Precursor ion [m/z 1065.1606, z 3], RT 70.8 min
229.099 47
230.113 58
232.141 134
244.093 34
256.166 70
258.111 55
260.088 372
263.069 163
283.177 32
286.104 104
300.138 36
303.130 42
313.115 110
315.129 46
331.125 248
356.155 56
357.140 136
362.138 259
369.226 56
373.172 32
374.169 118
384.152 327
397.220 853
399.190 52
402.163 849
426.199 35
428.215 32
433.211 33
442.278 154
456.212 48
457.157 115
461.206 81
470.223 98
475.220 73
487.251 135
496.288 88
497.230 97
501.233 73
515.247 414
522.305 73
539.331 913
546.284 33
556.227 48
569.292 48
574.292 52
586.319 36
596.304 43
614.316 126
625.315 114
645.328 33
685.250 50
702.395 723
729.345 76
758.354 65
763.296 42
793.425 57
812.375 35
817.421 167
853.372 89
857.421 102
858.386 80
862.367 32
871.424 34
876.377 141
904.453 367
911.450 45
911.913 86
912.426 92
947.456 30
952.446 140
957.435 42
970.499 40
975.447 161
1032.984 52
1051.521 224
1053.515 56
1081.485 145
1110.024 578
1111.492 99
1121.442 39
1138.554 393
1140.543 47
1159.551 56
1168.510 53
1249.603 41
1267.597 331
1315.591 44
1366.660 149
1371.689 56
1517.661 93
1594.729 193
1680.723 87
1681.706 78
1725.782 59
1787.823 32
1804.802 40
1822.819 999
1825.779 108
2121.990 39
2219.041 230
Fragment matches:
mz,ion
232.141,y2 +GR
442.278,y4 +PL
539.331,y5 +P
702.395,y6 +Y
817.421,y7 +D
904.453,y8 +S
1051.521,y9 +F
1138.554,y10 +S
1267.597,y11 +E
1366.660,y12 +V
1594.729,y13 +C[+125.0477]
1822.819,y15 +PM
911.913,y15²⁺
1032.984,y16²⁺ +K[+114.0429]
2121.990,y17 +G
2219.041,y18 +P
1110.024,y18²⁺
1159.551,y19²⁺ +V
260.088,b3 +SGD
331.125,b4 +A
402.163,b5 +A
515.247,b6 +I
614.316,b7 +V
729.345,b8 +D
876.377,b9 +M[+15.9949]
975.447,b10 +V
522.305,y5-NH3
1804.802,y15-H2O
313.115,b4-H2O
384.152,b5-H2O
596.304,b7-H2O
812.375,b9-CH4SO
911.450,b10-CH4SO
957.435,b10-H2O
303.130,a4
374.169,a5
487.251,a6
586.319,a7
947.456,a10
229.099,internal PM
244.093,internal GDA
256.166,internal AAI
258.111,internal DAA
263.069,internal DM[+15.9949]
315.129,internal GDAA
362.138,internal VDM[+15.9949]
397.220,internal PGK[+114.0429]
457.157,internal PMC[+125.0477]
461.206,internal VDM[+15.9949]V
475.220,internal IVDM[+15.9949]
496.288,internal VPGK[+114.0429]
556.227,internal PMC[+125.0477]V
625.315,internal PGK[+114.0429]PM
853.372,internal PGK[+114.0429]PMC[+125.0477]
Assignment: SGDAAIVDM[+15.9949]VPGK[+114.0429]PMC[+125.0477]VESFSDYPPLGR, highly likely, 90%
Neutral mass: 3192.460 Da

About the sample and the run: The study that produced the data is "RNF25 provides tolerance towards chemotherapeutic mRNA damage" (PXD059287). This sample is of Homo sapiens origin. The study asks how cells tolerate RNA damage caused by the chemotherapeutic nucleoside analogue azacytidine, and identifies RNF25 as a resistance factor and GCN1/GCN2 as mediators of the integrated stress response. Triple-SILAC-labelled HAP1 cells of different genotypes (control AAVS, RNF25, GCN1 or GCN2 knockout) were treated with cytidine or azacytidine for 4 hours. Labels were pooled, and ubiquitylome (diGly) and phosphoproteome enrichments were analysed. Sample details: strain: HAP1; material: cells; dose: 5 µM; time: 4 hours; extract: diGly (ubiquitin remnant) peptide enrichment. enzyme=trypsin. Measured on Q Exactive Plus (HCD).